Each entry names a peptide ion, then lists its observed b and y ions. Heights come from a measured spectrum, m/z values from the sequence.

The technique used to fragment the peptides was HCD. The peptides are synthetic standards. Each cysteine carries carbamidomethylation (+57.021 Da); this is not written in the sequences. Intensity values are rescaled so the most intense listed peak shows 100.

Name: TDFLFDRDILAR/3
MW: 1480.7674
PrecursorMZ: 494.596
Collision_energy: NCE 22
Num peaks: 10
217.082 23 b2
359.240 3 y3
364.150 8 b3
372.230 2 y6^2+
429.743 4 y7^2+
477.234 2 b4
503.277 38 y8^2+
559.819 32 y9^2+
633.354 100 y10^2+
690.867 18 y11^2+

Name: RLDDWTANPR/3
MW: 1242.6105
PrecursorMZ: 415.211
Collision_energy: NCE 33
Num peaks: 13
136.589 1 y2^2+
175.119 20 y1
270.192 5 b2
272.172 34 y2
343.666 1 b5^2+
385.219 23 b3
386.215 37 y3
457.252 89 y4
500.246 100 b4
558.299 46 y5
686.326 18 b5
787.373 3 b6
858.410 1 b7

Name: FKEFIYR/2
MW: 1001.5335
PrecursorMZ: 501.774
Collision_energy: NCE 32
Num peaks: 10
175.119 60 y1
276.171 10 b2
338.182 19 y2
405.213 8 b3
428.240 18 y6^2+
451.266 9 y3
598.335 37 y4
665.366 1 b5
727.377 100 y5
855.472 9 y6

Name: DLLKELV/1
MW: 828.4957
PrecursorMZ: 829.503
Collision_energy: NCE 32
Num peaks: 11
118.086 1 y1
229.118 69 b2
231.170 3 y2
342.202 37 b3
360.213 2 y3
470.297 20 b4
488.308 45 y4
599.340 100 b5
601.392 10 y5
712.424 45 b6
714.476 2 y6

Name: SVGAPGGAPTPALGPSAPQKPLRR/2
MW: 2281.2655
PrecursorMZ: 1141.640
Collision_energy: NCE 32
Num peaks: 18
175.119 89 y1
244.129 30 b3
315.166 14 b4
541.357 9 y4
597.299 20 b8
744.444 39 y14^2+
795.400 9 b10
843.494 64 y16^2+
879.013 20 y17^2+
894.563 14 y7
907.523 7 y18^2+
976.534 61 b22^2+
984.560 100 y20^2+
1020.079 11 y21^2+
1048.590 18 y22^2+
1149.685 14 y10
1487.880 9 y14
1685.981 9 y16

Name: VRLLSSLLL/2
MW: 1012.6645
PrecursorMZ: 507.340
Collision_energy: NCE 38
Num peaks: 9
132.102 28 y1
245.186 19 y2
256.177 3 b2
369.261 2 b3
482.345 4 b4
569.377 5 b5
656.409 75 b6
769.493 100 b7
882.577 18 b8

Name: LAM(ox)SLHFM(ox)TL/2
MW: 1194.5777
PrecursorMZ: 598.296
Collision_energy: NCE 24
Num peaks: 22
132.102 9 y1
185.128 54 b2
233.150 64 y2
332.164 26 b3
380.185 6 y3
408.707 4 b7^2+
419.196 6 b4
482.225 38 b8^2+
506.236 33 y8^2+
527.253 12 y4
532.280 7 b5
532.749 100 b9^2+
541.754 33 y9^2+
664.312 24 y5
669.339 22 b6
777.396 10 y6
816.407 14 b7
864.428 62 y7
963.443 66 b8
1011.464 85 y8
1064.490 26 b9
1082.501 42 y9